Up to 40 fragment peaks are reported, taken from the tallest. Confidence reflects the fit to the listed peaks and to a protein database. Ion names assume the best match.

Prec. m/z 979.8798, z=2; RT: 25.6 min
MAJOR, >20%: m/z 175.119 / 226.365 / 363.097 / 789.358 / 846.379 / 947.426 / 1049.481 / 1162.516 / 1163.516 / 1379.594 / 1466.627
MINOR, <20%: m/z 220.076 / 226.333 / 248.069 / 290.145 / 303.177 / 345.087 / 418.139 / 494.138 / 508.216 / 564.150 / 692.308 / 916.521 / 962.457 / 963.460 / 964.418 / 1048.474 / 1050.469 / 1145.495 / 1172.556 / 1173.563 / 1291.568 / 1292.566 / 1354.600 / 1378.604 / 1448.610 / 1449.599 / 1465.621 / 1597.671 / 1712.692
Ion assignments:
mz,ion
175.119,y1 +R
290.145,y2 +D
508.216,y4 +SM
692.308,y6 +PS
789.358,y7 +P
846.379,y8 +G
947.426,y9 +T
1048.474,y10 +T
1162.516,y11 +N
1291.568,y12 +E
1378.604,y13 +S
1465.621,y14 +S
248.069,b2 +C(cam)S
363.097,b3 +D
494.138,b4 +M
1145.495,y11-NH3
1448.610,y14-NH3
345.087,b3-H2O
220.076,a2
1049.481,y10 M+1
1292.566,y12 M+1
Peptide call: C(cam)SDMSSENTTGPPSSMDR, 0.99
Molecular formula: C73H119N23O34S3
Explained intensity: 56%
Bonds covered: 14 of 17
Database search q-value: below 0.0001
From protein: Protein ITPRID2 (ITPRID2, P28290)
Residues: 673-690
Residues whose order the peaks leave open: C1-S2, P13-S14, S15-M16

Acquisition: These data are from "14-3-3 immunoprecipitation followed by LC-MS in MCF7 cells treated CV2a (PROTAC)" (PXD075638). The biological material was derived from Homo sapiens. Sample conditions: strain: MCF7; material: cells; extract: pan-14-3-3 immunoprecipitation. Proteolysis was carried out with trypsin. Recorded with HCD fragmentation (instrument: Orbitrap Exploris 480).